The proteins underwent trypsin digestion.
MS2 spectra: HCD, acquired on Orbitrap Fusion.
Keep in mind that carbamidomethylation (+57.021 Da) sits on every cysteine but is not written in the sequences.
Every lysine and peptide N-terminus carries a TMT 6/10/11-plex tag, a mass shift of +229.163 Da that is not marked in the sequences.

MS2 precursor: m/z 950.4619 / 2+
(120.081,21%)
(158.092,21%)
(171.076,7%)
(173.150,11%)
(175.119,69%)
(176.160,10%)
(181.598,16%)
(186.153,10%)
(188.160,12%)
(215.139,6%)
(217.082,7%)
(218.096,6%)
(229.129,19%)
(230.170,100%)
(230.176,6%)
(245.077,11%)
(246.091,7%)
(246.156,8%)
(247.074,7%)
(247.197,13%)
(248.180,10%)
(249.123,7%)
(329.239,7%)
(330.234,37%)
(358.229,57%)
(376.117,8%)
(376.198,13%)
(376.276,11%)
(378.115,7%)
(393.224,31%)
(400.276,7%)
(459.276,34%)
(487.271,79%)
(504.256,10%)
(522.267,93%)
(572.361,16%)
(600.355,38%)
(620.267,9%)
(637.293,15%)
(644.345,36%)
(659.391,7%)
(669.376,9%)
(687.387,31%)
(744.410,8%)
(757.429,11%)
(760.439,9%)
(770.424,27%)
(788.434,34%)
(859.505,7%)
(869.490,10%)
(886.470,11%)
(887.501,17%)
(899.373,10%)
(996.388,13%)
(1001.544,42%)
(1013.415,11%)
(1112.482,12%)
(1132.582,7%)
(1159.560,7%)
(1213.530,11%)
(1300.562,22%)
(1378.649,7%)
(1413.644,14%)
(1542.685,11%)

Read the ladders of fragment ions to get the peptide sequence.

For the precursor at m/z 950.4619 in charge state 2+, the neutral mass is 1898.909 Da.

The y series is read from the C-terminus and starts from water plus a proton (19.018):
y1 175.119: +156.101 = R
y2 246.156: +71.037 = A
y3 393.224: +147.068 = F
y4 522.267: +129.043 = E
y5 637.293: +115.026 = D
y7 899.373: +262.080 = a gap, perhaps D + F, or D + M(+15.99), or M + M
y8 1013.415: +114.042 = N
y9 1112.482: +99.067 = V
y10 1213.530: +101.048 = T
y11 1300.562: +87.032 = S
y12 1413.644: +113.082 = L/I
y13 1542.685: +129.041 = E
End of the y ladder to MH+: 357.23 = Q with the terminal +229.16

Series: b; read from: N-terminus; start: a proton (1.007):
b1 358.229: +357.222 = Q with the terminal +229.16
b2 487.271: +129.042 = E
b3 600.355: +113.084 = L/I
b4 687.387: +87.032 = S
b5 788.434: +101.047 = T
b6 887.501: +99.067 = V
b7 1001.544: +114.043 = N
b8 1132.582: +131.038 = M
b10 1378.649: +246.067 = a gap, perhaps D + M

Between the cleavages of b 1132.582 and y 637.293, by the precursor mass: 131.05 = M

Sequence matched: QELSTVNMMDEFAR (theoretical mass 1898.907 Da). These steps cannot tell L from I.

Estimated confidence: 0.99
Annotated peaks:
175.119: y1
246.156: y2
393.224: y3
522.267: y4
637.293: y5
899.373: y7
1013.415: y8
1112.482: y9
1213.530: y10
1300.562: y11
1413.644: y12
1542.685: y13
358.229: b1
487.271: b2
600.355: b3
687.387: b4
788.434: b5
887.501: b6
1001.544: b7
1132.582: b8
1378.649: b10
158.092: y1-NH3
229.129: y2-NH3
376.198: y3-NH3
504.256: y4-H2O
620.267: y5-NH3
996.388: y8-NH3
669.376: b4-H2O
770.424: b5-H2O
869.490: b6-H2O
330.234: a1
459.276: a2
572.361: a3
659.391: a4
760.439: a5
859.505: a6
217.082: internal DE-CO
218.096: internal NM-CO
245.077: internal DE
246.091: internal NM
247.074: internal MD
376.117: internal MDE
378.115: internal MMD
120.081: immonium F
230.170: tag ion